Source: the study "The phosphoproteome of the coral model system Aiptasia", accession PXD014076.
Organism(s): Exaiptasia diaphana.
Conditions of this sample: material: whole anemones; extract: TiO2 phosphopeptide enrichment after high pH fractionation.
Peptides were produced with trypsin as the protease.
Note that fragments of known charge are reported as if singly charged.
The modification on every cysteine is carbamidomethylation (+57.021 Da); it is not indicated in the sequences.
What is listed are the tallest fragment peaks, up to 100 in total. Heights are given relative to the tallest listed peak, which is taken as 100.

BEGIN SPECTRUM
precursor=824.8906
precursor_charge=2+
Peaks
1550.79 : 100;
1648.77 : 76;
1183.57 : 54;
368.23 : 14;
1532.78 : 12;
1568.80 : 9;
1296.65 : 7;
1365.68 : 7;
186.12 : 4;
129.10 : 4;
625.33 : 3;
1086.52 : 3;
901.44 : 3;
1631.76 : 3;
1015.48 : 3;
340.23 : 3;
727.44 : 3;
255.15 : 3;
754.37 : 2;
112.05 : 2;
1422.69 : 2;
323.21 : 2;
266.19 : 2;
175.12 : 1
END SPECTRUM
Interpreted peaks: y1 = 175.12, b2 = 186.12, b3-H3PO4 = 255.15, b4-H3PO4 = 368.23, y5 = 625.33, y6 = 754.37, y7 = 901.44, y8 = 1015.48, y9 = 1086.52, y10 = 1183.57, y11 = 1296.65, y12-H3PO4 = 1365.68, y13-H3PO4 = 1422.69, parent = 1648.77
Putative peptide: KGS[+79.9663]LPANFESYISR - 99%
Monoisotopic mass: 1647.7658 Da
Error: +0.5 ppm
Intensity explained: 57%
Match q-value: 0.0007
Observed mass: 1647.767 Da